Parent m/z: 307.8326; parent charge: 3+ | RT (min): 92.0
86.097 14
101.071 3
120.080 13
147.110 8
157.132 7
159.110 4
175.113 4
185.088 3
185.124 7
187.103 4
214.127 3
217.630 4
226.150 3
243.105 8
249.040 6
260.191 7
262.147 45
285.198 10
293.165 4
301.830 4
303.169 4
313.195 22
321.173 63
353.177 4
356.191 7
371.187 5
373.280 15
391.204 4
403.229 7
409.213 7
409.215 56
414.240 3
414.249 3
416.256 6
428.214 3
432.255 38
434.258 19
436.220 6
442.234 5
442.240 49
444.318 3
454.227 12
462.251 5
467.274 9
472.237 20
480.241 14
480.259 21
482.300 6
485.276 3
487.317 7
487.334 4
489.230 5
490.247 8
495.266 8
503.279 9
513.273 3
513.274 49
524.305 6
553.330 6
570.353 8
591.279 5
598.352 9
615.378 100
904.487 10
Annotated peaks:
- 262.147: y2
- 409.215: y3
- 480.259: y4
- 214.127: b1
- 313.195: b2
- 442.240: b3
- 513.274: b4
- 391.204: y3-H2O
- 462.251: y4-H2O
- 591.279: y5-H2O
- 495.266: b4-H2O
- 285.198: a2
- 414.249: a3
- 485.276: a4
- 301.830: precursor-H2O(3+)
- 120.080: F immonium
Possible peptides:
  [Carbamidomethyl]-RVEAFSR: medium, 75%
Neutral mass: 920.476 Da

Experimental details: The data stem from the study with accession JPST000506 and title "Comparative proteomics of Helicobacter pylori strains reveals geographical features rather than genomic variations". Recorded for this sample: organism: Helicobacter pylori. Digestion protease: trypsin.